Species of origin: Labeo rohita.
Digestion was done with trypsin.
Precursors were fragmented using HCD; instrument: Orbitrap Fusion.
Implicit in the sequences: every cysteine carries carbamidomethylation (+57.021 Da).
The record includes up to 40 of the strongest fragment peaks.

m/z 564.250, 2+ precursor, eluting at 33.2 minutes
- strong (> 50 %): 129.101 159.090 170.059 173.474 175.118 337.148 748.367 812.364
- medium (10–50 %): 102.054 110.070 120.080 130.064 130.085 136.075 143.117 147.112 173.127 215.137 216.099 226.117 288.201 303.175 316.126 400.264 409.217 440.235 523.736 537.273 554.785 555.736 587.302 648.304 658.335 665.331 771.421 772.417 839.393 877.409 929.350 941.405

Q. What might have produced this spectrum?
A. WEM(+15.99)QQYAR
Probability: 99%

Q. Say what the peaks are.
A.
m/z 102.054: immonium E
m/z 136.075: immonium Y
m/z 159.090: immonium W
m/z 175.118: y1
m/z 316.126: b2
m/z 409.217: y3
m/z 537.273: y4
m/z 555.736: precursor-NH3++
m/z 648.304: y5-NH3
m/z 665.331: y5
m/z 748.367: y6-CH4SO
m/z 812.364: y6
m/z 877.409: y7-CH4SO
m/z 941.405: y7

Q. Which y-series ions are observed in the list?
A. y1, y3, y4, y5, y6 and y7.

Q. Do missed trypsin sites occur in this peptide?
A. None were missed.

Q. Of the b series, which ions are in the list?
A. b2.